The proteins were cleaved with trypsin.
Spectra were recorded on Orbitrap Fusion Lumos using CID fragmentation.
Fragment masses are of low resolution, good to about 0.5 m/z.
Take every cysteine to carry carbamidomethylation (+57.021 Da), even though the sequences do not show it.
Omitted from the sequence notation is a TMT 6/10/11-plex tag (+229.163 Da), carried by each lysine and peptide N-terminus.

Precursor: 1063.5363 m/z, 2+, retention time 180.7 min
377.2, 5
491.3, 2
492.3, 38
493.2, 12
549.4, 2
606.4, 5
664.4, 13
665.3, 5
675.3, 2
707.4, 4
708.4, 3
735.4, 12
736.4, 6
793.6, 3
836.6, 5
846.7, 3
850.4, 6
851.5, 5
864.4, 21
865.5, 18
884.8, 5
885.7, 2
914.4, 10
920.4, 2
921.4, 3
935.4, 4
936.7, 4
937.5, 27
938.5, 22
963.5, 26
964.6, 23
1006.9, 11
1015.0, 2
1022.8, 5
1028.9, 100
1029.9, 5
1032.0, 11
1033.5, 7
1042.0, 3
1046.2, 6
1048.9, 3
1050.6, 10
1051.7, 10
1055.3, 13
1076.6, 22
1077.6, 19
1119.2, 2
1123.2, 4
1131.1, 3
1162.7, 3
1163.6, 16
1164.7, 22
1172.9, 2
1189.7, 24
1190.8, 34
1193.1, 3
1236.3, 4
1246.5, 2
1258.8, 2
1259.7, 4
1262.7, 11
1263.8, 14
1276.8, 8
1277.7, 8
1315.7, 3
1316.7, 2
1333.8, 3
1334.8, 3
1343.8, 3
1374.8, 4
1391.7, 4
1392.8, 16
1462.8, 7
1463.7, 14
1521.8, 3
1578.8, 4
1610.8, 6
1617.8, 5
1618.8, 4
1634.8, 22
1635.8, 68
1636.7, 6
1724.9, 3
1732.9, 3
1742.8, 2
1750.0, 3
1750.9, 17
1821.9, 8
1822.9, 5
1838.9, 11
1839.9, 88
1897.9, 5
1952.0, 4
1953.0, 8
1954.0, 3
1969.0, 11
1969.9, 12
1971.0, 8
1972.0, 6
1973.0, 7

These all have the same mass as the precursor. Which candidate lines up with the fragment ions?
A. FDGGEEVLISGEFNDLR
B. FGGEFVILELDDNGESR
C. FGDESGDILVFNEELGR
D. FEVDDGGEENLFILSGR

A. Tally of matched b and y ions: 24 for A, 7 for B, 13 for C and 5 for D.

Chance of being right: 99%
Fragment matches:
- b(2), 492.3
- y(8), 937.5
- b(7), 963.5
- b(9), 1189.7
- y(15), 1634.8
- b(8), 1076.6
- b(6), 864.4
- y(10), 1163.6
- y(5), 664.4
- prec-NH3(2+), 1055.3
- b(5), 735.4
- b(2) 13C, 493.2
- b(15), 1838.9
- y(11), 1262.7
- y(9), 1050.6
- b(10), 1276.8
- b(15)-NH3, 1821.9
- b(12), 1462.8
- y(9)-NH3, 1033.5
- y(7), 850.4
- b(5) 13C, 736.4
- a(6), 836.6
- b(4), 606.4
- y(5) 13C, 665.3
- y(15)-NH3, 1617.8
- b(15)-NH3 13C, 1822.9
- b(1), 377.2
- y(15)-NH3 13C, 1618.8
- y(12), 1391.7
- a(7), 935.4
- b(16), 1952.0
- a(5), 707.4
- y(12)-NH3, 1374.8
- y(16), 1750.0
- b(11)-H2O, 1315.7
- b(11), 1333.8
- y(16)-NH3, 1732.9
- y(8)-NH3, 920.4
- b(3), 549.4
- b(11)-H2O 13C, 1316.7
- b(10)-H2O, 1258.8